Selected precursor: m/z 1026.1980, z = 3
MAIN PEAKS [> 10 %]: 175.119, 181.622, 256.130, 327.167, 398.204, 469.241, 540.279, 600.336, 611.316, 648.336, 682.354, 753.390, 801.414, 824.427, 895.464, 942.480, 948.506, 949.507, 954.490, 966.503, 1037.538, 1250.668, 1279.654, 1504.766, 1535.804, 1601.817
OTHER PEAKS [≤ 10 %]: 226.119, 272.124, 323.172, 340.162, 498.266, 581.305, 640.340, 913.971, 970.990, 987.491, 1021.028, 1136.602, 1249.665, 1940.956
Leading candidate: [Acetyl]-AAAAAAAAAAAAAAVGGPQPPQPEVPEQGPALDK (prob. 99%)
Mods: acetylation on the N-terminus
Precursor error: +3.1 ppm
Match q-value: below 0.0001
Species: Cricetulus griseus
Observed mass: 3075.572 Da
Order taken from the database: A1-A3, P18-Q19, P21-Q22, P23-V25, P26-Q28, G29-K34
Interpreted peaks:
- 600.336: y6
- 954.490: y9
- 1279.654: y12
- 1504.766: y14
- 1601.817: y15
- 801.414: y15(2+)
- 913.971: y17(2+)
- 942.480: y18(2+)
- 970.990: y19(2+)
- 256.130: b3
- 327.167: b4
- 398.204: b5
- 469.241: b6
- 540.279: b7
- 611.316: b8
- 682.354: b9
- 753.390: b10
- 824.427: b11
- 895.464: b12
- 966.503: b13
- 1037.538: b14
- 1136.602: b15
- 226.119: int PQ
- 323.172: int PQP
- 340.162: int GGPQ
- 648.336: int PPQPEV

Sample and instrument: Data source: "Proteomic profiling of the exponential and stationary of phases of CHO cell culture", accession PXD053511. The sample is from Cricetulus griseus. The proteins had been digested by trypsin. Instrument: Orbitrap Eclipse, HCD.